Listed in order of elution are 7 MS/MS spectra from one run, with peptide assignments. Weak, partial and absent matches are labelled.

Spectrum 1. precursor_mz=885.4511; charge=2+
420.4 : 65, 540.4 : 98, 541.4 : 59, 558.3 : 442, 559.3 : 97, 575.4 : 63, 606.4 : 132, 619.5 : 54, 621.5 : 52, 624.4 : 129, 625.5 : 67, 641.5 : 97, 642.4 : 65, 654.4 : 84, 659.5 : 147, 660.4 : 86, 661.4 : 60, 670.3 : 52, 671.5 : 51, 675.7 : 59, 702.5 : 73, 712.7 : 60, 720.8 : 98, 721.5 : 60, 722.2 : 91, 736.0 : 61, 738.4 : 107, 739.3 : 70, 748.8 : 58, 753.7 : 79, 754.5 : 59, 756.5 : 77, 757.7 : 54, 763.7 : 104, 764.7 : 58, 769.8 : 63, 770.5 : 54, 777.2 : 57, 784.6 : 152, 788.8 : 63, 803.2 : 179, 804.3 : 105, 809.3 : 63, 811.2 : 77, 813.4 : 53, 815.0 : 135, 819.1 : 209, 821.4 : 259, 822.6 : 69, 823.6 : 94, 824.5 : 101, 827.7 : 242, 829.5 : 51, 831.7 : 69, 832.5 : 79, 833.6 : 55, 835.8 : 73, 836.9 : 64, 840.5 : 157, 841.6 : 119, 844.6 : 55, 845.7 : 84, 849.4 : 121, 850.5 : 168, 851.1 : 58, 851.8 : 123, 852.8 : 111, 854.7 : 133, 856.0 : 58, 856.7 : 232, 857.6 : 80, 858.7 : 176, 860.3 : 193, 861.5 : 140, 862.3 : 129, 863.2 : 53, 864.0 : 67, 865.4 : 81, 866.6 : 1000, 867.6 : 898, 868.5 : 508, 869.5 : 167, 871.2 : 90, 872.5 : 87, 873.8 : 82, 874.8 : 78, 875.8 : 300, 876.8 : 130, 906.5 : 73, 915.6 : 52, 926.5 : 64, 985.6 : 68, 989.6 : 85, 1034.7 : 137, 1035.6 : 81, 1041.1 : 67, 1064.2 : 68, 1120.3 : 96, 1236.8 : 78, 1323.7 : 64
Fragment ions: 827.7 y_15++, 784.6 y_7, 1034.7 y_9, 606.4 a_6, 763.7 y_14++, 872.5 b_8, 1035.6 y_9 13C, 985.6 b_9, 420.4 y_4, 1323.7 y_12, 670.3 y_6
Candidate: DQTTSTTHINHISSVK via the M+1 peak, probability 0.99
Intensity explained: 10%
Bond coverage: 8 of 15
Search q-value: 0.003
Neutral mass: 1768.888 Da (M+1 peak)
Residues the ladder does not order: S5-T7, H11-I12, S13-K16

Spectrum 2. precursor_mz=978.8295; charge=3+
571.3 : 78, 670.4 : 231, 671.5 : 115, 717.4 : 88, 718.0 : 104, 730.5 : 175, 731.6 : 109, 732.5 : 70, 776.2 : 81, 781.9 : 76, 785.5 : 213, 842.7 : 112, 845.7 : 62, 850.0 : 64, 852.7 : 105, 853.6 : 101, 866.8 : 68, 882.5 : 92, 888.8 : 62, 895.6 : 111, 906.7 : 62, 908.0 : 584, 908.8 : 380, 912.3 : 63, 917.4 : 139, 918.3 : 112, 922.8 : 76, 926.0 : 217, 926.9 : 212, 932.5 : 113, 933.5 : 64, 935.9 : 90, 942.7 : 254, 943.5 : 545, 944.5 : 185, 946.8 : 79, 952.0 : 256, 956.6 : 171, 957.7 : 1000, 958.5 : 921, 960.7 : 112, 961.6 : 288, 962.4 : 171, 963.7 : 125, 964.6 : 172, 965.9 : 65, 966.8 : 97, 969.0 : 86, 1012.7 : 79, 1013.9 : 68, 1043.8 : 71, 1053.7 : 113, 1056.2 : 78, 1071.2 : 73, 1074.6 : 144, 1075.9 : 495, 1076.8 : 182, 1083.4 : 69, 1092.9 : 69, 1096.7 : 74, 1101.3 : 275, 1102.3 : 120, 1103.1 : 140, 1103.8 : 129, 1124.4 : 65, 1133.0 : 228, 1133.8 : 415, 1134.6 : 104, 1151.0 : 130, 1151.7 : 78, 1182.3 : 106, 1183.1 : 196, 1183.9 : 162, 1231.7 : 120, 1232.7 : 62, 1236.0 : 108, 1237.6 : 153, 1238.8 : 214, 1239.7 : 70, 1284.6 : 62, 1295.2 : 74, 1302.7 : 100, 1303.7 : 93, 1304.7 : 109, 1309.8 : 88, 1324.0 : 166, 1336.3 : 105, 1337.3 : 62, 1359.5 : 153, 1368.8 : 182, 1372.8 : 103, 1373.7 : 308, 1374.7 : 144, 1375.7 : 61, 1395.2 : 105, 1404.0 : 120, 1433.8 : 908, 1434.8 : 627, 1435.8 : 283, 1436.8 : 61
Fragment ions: 1433.8 y_13, 1434.8 y_13 13C, 1075.9 y_20++, 1373.7 b_13, 670.4 b_6, 785.5 b_7, 730.5 y_7, 1324.0 b_24++, 1237.6 y_11, 1374.7 b_13 13C, 1074.6 y_10, 1103.1 b_20++, 917.4 y_17++, 1231.7 b_11 or b_22++, 1404.0 y_26++, 671.5 b_6 13C, 842.7 b_8, 852.7 y_16++, 1302.7 b_12, 571.3 b_5, 1284.6 b_12-H2O
Candidate: KAEEIVN[+0.9840]GM[+15.9949]IEAAKPVYTQDC[+57.0215]PLAAAK, probability 0.90
Intensity explained: 27%
Bond coverage: 14 of 26
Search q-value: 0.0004
Neutral mass: 2933.467 Da
Residues the ladder does not order: A2-I5, M9-I10, P15-V16, T18-D20, C21-A24, A25-K27

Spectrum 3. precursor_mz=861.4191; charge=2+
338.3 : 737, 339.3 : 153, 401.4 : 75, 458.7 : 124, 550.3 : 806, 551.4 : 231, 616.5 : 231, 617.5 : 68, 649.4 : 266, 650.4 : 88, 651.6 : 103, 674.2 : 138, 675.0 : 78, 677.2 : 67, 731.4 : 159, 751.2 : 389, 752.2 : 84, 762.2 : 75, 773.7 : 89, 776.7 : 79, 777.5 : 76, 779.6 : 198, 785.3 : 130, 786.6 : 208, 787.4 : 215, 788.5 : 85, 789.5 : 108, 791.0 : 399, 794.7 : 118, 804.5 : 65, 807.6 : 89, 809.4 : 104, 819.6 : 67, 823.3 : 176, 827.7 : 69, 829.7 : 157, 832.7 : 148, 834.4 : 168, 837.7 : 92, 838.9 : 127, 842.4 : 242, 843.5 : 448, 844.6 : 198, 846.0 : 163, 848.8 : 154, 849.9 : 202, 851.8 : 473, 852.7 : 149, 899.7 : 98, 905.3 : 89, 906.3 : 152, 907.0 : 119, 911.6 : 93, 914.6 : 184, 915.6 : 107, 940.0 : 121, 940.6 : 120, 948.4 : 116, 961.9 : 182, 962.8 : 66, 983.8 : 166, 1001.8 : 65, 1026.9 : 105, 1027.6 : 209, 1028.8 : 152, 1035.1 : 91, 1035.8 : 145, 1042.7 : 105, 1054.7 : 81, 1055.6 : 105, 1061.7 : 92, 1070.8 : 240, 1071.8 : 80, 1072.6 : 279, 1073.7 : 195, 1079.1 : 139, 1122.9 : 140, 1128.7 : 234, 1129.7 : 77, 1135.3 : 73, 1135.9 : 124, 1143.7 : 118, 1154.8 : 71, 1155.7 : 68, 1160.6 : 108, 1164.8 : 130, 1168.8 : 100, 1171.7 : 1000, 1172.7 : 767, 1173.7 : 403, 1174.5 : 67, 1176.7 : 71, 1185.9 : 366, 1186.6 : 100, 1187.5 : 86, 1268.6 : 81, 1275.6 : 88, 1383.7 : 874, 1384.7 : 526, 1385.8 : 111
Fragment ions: 550.3 y_4, 338.3 y_2, 649.4 y_5, 1128.7 y_9, 551.4 y_4 13C, 1027.6 y_8, 786.6 y_6, 914.6 y_7, 1028.8 y_8 13C, 915.6 y_7 13C, 1055.6 b_9-H2O, 650.4 y_5 13C, 1275.6 y_10, 1129.7 y_9 13C, 1154.8 b_10-H2O
Candidate: YGPQ[+0.9840]FTLQHVPDYR, probability 0.55; or YGPQFTLQHVPDYR via the M+1 peak, probability 0.30; or other, probability 0.15
Neutral mass: 1720.824 Da

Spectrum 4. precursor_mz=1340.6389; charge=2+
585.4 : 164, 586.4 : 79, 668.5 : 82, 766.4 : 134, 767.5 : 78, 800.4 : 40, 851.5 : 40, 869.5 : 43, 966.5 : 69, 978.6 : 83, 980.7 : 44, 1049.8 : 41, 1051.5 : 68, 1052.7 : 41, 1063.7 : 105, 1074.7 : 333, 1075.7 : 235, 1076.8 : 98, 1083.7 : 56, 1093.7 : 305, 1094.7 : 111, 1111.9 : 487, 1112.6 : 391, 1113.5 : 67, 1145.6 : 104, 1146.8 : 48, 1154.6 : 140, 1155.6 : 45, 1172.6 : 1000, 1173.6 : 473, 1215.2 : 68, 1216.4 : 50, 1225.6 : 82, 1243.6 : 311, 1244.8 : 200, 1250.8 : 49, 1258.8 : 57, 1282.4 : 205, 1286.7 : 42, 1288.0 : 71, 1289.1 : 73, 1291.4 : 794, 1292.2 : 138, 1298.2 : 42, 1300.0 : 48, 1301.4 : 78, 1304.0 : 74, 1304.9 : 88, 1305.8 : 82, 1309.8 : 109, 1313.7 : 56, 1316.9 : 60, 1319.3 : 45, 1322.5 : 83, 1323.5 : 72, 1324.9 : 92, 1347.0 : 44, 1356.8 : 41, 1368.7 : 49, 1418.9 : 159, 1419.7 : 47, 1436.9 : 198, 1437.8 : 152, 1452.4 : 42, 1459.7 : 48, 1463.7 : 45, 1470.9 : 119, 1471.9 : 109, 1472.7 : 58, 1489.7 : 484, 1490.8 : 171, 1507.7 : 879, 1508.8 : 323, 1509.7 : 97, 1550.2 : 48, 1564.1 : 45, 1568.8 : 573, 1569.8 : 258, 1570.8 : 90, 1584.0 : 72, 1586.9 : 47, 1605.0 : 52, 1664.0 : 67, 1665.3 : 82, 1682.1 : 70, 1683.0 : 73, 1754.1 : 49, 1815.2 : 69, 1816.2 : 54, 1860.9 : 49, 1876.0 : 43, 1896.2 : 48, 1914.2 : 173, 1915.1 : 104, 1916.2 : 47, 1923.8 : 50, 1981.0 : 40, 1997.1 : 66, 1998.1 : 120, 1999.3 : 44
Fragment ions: 1074.7 b_10, 1243.6 b_12-NH3, 1075.7 b_10 13C, 1244.8 b_12-NH3 13C, 1418.9 y_12, 766.4 b_7-NH3, 1063.7 y_9, 1145.6 a_11, 668.5 y_5, 1225.6 y_22++, 1605.0 y_14, 1896.2 y_17, 1419.7 y_12 13C, 1586.9 y_14-H2O, 1049.8 y_19++
Candidate: NDFM[+15.9949]GAMSFGVSELLKAPVDGWYK via the M+2 peak, probability 0.25; or NDFMGAM[+15.9949]SFGVSELLKAPVDGWYK via the M+2 peak, probability 0.20; or other, probability 0.55
Positional isomers that this scan does not fully resolve.
Neutral mass: 2679.263 Da (M+2 peak)

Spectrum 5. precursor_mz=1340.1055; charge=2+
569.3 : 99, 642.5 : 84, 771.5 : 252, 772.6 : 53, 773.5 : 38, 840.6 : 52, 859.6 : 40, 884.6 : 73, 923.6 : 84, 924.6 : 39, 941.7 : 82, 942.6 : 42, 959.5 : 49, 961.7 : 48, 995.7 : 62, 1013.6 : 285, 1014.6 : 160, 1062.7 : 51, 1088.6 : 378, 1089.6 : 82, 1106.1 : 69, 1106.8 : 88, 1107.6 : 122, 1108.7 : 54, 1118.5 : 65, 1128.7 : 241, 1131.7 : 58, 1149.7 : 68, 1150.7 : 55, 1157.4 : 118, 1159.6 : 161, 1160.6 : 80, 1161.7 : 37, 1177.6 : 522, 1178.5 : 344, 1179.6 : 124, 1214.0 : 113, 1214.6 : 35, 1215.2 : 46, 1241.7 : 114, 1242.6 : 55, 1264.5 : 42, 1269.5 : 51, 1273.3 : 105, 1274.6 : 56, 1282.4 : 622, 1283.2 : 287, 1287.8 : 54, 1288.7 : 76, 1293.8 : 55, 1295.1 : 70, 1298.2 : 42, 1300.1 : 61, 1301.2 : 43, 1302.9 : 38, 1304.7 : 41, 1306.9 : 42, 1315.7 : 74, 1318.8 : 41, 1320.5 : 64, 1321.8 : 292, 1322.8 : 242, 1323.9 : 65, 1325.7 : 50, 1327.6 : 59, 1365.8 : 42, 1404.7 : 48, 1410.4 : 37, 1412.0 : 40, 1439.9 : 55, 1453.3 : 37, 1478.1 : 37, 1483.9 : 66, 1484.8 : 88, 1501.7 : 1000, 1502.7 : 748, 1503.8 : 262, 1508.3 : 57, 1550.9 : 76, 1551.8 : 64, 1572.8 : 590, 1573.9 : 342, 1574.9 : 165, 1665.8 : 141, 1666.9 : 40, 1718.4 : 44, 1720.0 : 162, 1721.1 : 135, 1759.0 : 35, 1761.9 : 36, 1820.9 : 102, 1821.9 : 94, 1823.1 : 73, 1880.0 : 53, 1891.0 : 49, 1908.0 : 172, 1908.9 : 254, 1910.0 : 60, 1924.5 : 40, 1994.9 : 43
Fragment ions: 1501.7 y_12, 1502.7 y_12 13C, 1282.4 y_21++, 1572.8 y_13, 1177.6 b_10, 1088.6 b_9-H2O, 1178.5 b_10 13C, 1573.9 y_13 13C, 1013.6 y_8, 771.5 y_6 or b_6, 1128.7 y_9, 1908.0 y_16 or b_16, 1720.0 y_14, 1159.6 b_10-H2O, 1014.6 y_8 13C, 1665.8 b_14, 1721.1 y_14 13C, 1157.4 y_19++, 1241.7 y_10, 1214.0 y_20++, 1273.3 y_21-H2O++, 1820.9 y_15, 569.3 y_4, 1821.9 y_15 13C, 1106.8 b_9, 1484.8 y_12-NH3, 642.5 b_5, 1089.6 b_9-H2O 13C, 1160.6 b_10-H2O 13C, 1550.9 b_13, 884.6 y_7, 1149.7 a_10, 1551.8 b_13 13C, 995.7 y_8-H2O, 1274.6 b_11, 1242.6 y_10 13C, 1880.0 a_16, 840.6 b_7-H2O, 959.5 b_8, 1404.7 y_11, 1666.9 b_14 13C
Candidate: DHLFEESTFAPYIDELSDEQHR via the M+1 peak, probability 0.99
Intensity explained: 65%
Bond coverage: 14 of 21
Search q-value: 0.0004
Neutral mass: 2678.196 Da (M+1 peak)
Residues the ladder does not order: F4-E5, E6-S7, L16-D18, E19-R22

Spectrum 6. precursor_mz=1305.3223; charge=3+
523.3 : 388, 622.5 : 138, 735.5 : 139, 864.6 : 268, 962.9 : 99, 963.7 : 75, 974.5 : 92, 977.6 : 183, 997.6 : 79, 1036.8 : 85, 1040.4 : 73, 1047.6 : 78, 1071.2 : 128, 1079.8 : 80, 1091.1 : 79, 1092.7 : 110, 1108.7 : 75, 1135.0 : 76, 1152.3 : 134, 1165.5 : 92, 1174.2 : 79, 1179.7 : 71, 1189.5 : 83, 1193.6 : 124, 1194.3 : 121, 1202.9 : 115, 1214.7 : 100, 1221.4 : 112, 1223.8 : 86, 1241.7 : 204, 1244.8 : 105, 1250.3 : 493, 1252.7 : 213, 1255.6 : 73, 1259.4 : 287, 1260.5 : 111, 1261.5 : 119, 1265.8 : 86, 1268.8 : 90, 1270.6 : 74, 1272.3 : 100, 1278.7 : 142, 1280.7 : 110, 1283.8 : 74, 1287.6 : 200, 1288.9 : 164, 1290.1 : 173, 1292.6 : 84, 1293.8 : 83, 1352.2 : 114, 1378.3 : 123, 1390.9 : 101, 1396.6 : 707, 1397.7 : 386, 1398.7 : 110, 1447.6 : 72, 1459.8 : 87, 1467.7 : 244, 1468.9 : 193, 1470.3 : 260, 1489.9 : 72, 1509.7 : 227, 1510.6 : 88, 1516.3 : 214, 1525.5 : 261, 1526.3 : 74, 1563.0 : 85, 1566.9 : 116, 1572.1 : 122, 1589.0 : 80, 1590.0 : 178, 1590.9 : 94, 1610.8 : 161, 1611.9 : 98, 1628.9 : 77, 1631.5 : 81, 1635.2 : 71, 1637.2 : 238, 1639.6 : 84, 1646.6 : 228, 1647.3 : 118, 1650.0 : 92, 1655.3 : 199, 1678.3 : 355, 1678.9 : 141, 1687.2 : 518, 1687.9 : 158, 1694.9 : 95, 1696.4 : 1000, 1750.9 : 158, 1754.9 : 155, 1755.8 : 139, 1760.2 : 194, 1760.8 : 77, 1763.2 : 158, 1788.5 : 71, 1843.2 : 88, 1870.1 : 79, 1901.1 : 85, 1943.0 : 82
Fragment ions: 1396.6 y_13, 1687.2 b_32-H2O++ or b_32-NH3++, 1250.3 b_24-H2O++ or y_36-H2O+++, 523.3 y_5, 1397.7 y_13 13C, 1259.4 b_24++, 864.6 y_8, 1525.5 b_29++ or y_29-H2O++, 1470.3 y_28++, 1467.7 b_14, 1646.6 b_31++, 1509.7 y_14, 1516.3 b_29-H2O++, 1252.7 y_11, 1655.3 y_32++, 1760.2 b_34++, 977.6 y_9, 1590.0 b_30++, 1610.8 y_15, 1750.9 b_34-H2O++, 1763.2 y_34++, 1754.9 y_17, 1755.8 y_17 13C, 735.5 y_7, 622.5 y_6, 1152.3 b_22++, 1378.3 y_26++, 1566.9 b_15, 1202.9 b_23++, 1092.7 y_10, 1611.9 y_15 13C, 1694.9 b_16, 974.5 b_9, 1510.6 y_14 13C, 1459.8 b_28-H2O++, 1223.8 y_23++, 1036.8 y_20++, 1292.6 y_12-NH3, 1293.8 b_25-H2O++, 1943.0 b_18, 1174.2 y_22++, 1870.1 b_36++, 1108.7 b_21++, 1255.6 b_12, 1788.5 b_35++
Candidate: FQLSEGPSKPSPLVVQFTSEGSTLSGC[+57.0215]DIELVGAGYR via the M+1 peak, probability 0.85; or other, probability 0.15
Intensity explained: 54%
Bond coverage: 25 of 36
Neutral mass: 3912.945 Da (M+1 peak)
Residues the ladder does not order: F1-L3, S4-E5, G6-K9, P10-S11, L13-V14, S19-E20, S25-G26, G33-A34

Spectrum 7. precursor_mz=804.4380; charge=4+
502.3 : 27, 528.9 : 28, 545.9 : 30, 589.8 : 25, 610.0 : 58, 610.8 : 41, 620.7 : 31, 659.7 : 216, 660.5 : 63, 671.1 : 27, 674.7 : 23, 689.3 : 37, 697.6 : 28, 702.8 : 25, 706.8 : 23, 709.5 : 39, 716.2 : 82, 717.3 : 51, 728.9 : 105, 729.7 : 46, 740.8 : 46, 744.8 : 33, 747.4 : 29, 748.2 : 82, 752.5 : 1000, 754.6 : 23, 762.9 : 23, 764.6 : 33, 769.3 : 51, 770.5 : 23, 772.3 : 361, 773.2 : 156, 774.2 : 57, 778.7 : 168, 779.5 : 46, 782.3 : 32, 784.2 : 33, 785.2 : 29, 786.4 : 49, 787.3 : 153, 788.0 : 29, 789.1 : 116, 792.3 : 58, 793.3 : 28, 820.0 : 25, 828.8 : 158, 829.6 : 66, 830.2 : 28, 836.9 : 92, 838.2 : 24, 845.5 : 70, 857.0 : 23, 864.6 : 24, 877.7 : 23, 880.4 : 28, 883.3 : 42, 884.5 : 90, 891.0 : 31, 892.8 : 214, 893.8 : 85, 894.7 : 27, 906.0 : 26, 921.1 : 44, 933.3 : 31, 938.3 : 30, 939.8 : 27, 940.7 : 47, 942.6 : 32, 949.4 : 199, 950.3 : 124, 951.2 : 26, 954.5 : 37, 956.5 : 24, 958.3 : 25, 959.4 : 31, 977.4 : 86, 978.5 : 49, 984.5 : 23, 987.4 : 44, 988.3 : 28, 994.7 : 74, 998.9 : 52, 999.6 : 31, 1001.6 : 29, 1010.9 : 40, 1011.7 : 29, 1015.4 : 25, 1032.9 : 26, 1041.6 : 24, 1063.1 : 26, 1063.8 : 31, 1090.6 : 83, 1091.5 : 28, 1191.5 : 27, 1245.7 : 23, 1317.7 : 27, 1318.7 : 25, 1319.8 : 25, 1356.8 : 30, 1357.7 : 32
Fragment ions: 772.3 y_14++, 892.8 y_16++, 949.4 y_17++ or a_9, 828.8 y_15++, 728.9 y_13++, 836.9 b_15++, 977.4 b_9, 1090.6 b_10, 845.5 y_7, 978.5 b_9 13C, 1091.5 b_10 13C, 502.3 b_5, 1317.7 b_12, 1318.7 b_12 13C
Candidate: ALAVM[+15.9949]SC[+57.0215]EVLQVLQLSDTAIIPISHHVPR via the M+1 peak, probability 0.45; or ALAVM[+15.9949]SC[+57.0215]EVLQVLQ[+0.9840]LSDTAIIPISHHVPR, probability 0.35; or ALAVM[+15.9949]SC[+57.0215]EVLQ[+0.9840]VLQLSDTAIIPISHHVPR, probability 0.15
Deamidation and a 13C precursor both add about 1 Da.
Neutral mass: 3213.723 Da (M+1 peak)

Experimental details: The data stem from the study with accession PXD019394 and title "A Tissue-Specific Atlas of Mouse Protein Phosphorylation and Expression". Sample: Mus musculus. Proteins were proteolysed with trypsin. Note that the data were acquired on LTQ Orbitrap with CID fragmentation. Fragment masses are of low resolution, good to about 0.5 m/z.